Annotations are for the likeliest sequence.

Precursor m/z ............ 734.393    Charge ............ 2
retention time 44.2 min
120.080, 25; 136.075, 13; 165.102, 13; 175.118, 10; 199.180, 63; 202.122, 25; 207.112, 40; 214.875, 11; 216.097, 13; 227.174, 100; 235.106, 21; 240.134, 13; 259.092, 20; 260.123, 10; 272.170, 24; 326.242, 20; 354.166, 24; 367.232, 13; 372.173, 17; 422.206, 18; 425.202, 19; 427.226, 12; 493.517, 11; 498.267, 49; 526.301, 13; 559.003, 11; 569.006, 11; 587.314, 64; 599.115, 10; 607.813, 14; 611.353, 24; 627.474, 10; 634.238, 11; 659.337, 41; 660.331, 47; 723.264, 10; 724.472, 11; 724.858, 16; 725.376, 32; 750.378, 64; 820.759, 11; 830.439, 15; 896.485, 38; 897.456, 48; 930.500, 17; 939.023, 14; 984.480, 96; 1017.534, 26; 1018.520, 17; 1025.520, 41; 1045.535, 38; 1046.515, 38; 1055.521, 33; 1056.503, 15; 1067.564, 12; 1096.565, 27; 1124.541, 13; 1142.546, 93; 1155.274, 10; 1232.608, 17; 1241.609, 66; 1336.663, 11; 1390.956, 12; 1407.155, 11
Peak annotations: 175.12 y1 +R, 587.31 y5, 750.38 y6 +Y, 897.46 y7 +F, 984.48 y8 +S, 1055.52 y9 +A, 1142.55 y10 +S, 1241.61 y11 +V, 227.17 b2 +IL, 326.24 b3 +V, 1124.54 y10-H2O, 199.18 a2, 725.38 parent-H2O^2, 207.11 SF-CO internal, 235.11 SF internal, 120.08 F immonium, 136.08 Y immonium
Suggested sequence: ILVSASFYPSVER (firm, 99%)
Modified residues: none | Molecular formula: C68H106N16O20 | Matched intensity: 47%

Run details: Frag. method: HCD. These are synthetic peptides, not a digest.